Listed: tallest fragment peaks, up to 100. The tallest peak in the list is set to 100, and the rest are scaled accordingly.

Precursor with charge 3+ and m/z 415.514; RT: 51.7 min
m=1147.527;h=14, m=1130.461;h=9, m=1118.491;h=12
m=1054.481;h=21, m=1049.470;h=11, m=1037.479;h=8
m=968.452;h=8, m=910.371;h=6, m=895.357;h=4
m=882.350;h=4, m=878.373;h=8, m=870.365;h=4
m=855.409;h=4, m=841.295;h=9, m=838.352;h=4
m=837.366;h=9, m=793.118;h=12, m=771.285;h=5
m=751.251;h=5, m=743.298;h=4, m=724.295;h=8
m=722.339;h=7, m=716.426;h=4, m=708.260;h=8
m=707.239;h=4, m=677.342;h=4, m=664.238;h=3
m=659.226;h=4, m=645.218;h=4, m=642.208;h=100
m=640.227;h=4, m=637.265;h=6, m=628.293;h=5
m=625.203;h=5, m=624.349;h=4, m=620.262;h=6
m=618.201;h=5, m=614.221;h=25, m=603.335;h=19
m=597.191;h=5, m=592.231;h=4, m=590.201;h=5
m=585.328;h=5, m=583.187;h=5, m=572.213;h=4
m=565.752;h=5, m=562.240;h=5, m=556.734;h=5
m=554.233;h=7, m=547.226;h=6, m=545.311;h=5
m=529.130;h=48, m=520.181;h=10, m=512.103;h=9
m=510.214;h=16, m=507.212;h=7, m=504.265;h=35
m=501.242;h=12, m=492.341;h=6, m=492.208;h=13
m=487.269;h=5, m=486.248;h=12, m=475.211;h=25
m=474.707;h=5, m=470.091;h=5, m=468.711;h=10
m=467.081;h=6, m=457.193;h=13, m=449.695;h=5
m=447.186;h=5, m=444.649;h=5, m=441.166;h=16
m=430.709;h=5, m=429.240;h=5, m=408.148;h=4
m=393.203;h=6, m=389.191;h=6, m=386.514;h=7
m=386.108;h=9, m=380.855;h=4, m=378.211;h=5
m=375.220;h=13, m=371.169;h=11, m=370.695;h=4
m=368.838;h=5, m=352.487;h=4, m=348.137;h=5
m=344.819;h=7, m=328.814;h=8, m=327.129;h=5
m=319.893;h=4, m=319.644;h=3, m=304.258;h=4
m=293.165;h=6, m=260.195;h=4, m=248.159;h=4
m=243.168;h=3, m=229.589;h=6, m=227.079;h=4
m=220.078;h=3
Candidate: NM(ox)QDLVEDLK plus an aluminium ion in place of three protons (+23.958 Da), site not determined (0.90)
Observed mass: 1243.520 Da
Identified fragments: {"y2-NH3": 243.168, "y2": 260.195, "y5-H2O++": 293.165, "y3": 375.220, "y4-H2O": 486.248, "y4": 504.265, "b4-NH3": 512.103, "b4": 529.130, "y9++": 565.752, "y5-H2O": 585.328, "y5": 603.335, "a5": 614.221, "b5": 642.208, "y6": 716.426, "y7": 855.409}

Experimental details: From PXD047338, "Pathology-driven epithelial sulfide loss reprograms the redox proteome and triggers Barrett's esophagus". The biological material was derived from Homo sapiens. Biopsies lysed in HEN buffer with NBF-Cl; persulfidated proteins enriched (dimedone-based switch) or total proteome after methanol/chloroform precipitation; trypsin digestion, HLB desalting; nanoLC C18 gradient, timsTOF Pro 2 PASEF DDA; PEAKS Online. Sample details: material: esophageal biopsy. The digest was prepared with trypsin. Measured on timsTOF Pro 2.